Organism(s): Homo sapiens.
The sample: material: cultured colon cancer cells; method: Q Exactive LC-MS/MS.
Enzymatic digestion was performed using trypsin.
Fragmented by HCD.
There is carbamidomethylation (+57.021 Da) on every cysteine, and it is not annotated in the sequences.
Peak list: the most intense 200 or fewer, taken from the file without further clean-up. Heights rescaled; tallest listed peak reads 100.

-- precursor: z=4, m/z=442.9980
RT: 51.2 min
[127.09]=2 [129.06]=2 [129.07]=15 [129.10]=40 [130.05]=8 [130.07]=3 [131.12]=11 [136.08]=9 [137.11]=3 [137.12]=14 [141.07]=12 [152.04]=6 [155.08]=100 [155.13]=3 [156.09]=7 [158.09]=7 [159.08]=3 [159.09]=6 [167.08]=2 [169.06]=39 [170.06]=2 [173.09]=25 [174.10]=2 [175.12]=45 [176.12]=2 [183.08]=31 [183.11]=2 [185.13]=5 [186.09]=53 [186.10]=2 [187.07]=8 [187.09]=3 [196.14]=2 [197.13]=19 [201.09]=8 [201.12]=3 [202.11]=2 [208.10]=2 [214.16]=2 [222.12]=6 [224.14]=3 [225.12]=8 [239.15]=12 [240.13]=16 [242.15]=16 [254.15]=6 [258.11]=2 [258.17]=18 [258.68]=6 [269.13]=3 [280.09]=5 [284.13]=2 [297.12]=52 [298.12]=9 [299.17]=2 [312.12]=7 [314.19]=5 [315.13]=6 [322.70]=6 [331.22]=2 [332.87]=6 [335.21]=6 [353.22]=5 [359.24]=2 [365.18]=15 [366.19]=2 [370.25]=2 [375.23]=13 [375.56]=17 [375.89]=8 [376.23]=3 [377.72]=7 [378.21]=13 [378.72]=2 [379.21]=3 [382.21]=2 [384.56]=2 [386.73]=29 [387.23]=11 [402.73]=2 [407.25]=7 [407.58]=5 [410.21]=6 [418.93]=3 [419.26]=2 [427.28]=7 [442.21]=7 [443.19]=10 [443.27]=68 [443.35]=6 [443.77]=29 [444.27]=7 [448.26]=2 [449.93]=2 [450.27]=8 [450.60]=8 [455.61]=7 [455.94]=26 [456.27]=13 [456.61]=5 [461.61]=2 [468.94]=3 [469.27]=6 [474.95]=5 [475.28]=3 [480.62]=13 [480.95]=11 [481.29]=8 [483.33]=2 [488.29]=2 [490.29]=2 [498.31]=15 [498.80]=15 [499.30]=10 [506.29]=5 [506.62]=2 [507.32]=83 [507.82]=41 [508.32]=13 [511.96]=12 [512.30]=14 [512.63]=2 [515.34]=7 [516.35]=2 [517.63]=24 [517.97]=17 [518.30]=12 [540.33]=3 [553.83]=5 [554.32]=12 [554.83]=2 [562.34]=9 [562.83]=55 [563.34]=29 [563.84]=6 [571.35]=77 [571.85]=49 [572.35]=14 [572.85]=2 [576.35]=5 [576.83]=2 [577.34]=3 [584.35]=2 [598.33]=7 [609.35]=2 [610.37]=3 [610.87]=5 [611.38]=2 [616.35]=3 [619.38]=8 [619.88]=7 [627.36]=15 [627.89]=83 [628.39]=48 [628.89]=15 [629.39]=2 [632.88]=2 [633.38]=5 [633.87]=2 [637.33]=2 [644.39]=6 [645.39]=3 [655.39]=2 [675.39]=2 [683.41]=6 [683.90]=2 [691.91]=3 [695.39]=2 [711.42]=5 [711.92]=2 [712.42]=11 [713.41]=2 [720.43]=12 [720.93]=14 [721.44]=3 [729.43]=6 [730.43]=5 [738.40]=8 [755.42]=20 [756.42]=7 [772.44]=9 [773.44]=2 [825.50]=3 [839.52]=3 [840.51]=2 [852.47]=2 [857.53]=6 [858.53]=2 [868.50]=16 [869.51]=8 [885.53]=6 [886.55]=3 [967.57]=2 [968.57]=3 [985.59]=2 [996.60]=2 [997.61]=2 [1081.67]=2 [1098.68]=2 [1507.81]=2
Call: EAEGQLQKLQEALRR
Reliability: 99%
Modified residues: none
Elemental formula: C74H129N25O25
Calculated mass: 1767.9591 Da
Error: +2.1 ppm
Intensity explained: 57%
Bonds covered: 12 of 14
Source protein: Plectin (PLEC, Q15149)
Position in protein: 870-884
Species: Homo sapiens
Stretches of unproven order: E1-A2, A12-L13
Peak assignments: 158.09 = y(1)-NH3, 159.08 = int. EG-CO, 169.06 = int. EG-H2O, 170.06 = int. EG-H2O 13C, 173.09 = a(2), 174.10 = a(2) 13C, 175.12 = y(1), 176.12 = y(1) 13C, 183.08 = b(2)-H2O, 185.13 = int. AL, 186.09 = int. GQ, 187.07 = int. EG, 187.09 = int. GQ 13C, 201.09 = b(2), 214.16 = int. QL-CO, 242.15 = int. QL, 258.11 = int. QE, 258.17 = y(4)++, 258.68 = y(4)++ 13C, 297.12 = int. EGQ-H2O, 298.12 = int. EGQ-H2O 13C, 299.17 = int. GQL, 312.12 = b(3)-H2O, 314.19 = y(2)-NH3, 315.13 = int. EGQ, 322.70 = y(5)++, 331.22 = y(2), 370.25 = int. LQK, 377.72 = y(6)-H2O++, 378.21 = y(6)-NH3++, 378.72 = y(6)-NH3++ 13C, 386.73 = y(6)++, 387.23 = y(6)++ 13C, 418.93 = y(10)+++, 427.28 = y(3)-NH3, 461.61 = y(11)+++, 480.62 = y(12)+++, 480.95 = y(12)+++ 13C, 481.29 = y(12)+++ 13C2, 483.33 = int. LQKL, 498.31 = y(4)-NH3, 498.80 = y(8)-NH3++, 499.30 = y(8)-NH3++ 13C, 507.32 = y(8)++, 507.82 = y(8)++ 13C, 508.32 = y(8)++ 13C2, 515.34 = y(4), 516.35 = y(4) 13C, 562.34 = y(9)-H2O++, 562.83 = y(9)-NH3++, 563.34 = y(9)-NH3++ 13C, 563.84 = y(9)-NH3++ 13C2, 571.35 = y(9)++, 571.85 = y(9)++ 13C, 572.35 = y(9)++ 13C2, 572.85 = y(9)++ 13C3, 619.38 = y(10)-NH3++, 619.88 = y(10)-NH3++ 13C, 627.36 = y(5)-NH3, 627.89 = y(10)++, 628.39 = y(10)++ 13C, 628.89 = y(10)++ 13C2, 629.39 = y(10)++ 13C3, 644.39 = y(5), 645.39 = y(5) 13C, 683.41 = y(11)-NH3++, 691.91 = y(11)++, 720.43 = y(12)++, 720.93 = y(12)++ 13C, 721.44 = y(12)++ 13C2, 755.42 = y(6)-NH3, 756.42 = y(6)-NH3 13C, 772.44 = y(6), 773.44 = y(6) 13C, 868.50 = y(7)-NH3, 869.51 = y(7)-NH3 13C, 885.53 = y(7), 996.60 = y(8)-NH3